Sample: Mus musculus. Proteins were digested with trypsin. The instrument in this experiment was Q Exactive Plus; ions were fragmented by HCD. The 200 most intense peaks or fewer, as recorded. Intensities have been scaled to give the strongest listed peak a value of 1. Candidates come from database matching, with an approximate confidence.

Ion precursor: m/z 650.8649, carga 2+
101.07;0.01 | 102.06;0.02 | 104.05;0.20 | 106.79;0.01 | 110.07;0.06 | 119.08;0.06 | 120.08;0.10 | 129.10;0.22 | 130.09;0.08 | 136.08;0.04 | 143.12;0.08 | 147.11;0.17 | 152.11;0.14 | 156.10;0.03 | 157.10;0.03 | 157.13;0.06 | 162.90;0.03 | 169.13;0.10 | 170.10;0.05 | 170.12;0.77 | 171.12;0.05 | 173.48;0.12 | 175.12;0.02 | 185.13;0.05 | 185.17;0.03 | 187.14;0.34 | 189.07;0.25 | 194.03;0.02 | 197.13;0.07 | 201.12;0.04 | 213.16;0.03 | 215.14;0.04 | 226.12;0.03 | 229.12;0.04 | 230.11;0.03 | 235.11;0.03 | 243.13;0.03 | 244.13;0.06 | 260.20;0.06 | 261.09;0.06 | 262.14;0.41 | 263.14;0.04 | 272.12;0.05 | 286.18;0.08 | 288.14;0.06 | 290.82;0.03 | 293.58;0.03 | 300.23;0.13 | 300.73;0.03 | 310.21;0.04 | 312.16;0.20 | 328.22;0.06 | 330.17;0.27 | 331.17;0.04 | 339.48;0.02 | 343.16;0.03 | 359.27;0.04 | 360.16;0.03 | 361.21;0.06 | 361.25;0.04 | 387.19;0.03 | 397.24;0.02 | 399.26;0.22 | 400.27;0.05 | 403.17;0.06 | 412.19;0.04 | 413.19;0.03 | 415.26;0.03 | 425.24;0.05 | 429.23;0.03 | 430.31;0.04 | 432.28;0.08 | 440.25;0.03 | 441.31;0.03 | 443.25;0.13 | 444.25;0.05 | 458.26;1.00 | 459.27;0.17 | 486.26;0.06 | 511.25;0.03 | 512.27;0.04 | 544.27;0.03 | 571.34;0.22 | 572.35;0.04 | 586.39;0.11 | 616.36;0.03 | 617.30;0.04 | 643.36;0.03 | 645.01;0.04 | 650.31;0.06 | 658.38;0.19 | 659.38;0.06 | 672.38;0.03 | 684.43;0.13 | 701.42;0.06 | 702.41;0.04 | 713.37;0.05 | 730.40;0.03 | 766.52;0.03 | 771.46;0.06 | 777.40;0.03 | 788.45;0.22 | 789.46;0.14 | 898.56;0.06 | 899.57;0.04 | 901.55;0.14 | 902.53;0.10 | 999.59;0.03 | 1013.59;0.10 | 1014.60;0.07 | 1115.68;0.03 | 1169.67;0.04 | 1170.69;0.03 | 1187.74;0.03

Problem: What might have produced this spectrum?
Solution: MGVDK(+86.04)IIPVDK (highly likely)

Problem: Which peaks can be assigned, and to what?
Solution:
458.26	y4
262.14	y2
189.07	b2
129.10	y1-H2O
571.34	y5
104.05	imm(M)
312.16	internal-PVD
459.27	y4 isotope
147.11	y1
443.25	internal-DK(+86.04)I
684.43	y6
1013.59	y8
130.09	y1-NH3
286.18	y5^2
1014.60	y8 isotope
898.56	y7
361.21	y3
486.26	internal-GVDK(+86.04)
244.13	y2-H2O
403.17	b4
288.14	b3
425.24	internal-IPVD
444.25	internal-DK(+86.04)I isotope
272.12	internal-GVD
1169.67	y10
617.30	b5
572.35	y5 isotope
899.57	y7 isotope
310.21	internal-IPV
263.14	y2 isotope
429.23	internal-VDK(+86.04)
440.25	y4-H2O
441.31	internal-K(+86.04)II

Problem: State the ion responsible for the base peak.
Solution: m/z 458.26 is labelled y4, which refers to the last 4 residues (PVDK), charge 1+.

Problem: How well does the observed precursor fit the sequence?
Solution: Calc. m/z 650.8627, error +3.4 ppm.

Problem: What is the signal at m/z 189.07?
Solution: For m/z 189.07, the assignment is b2: the first 2 residues (MG), charge 1+.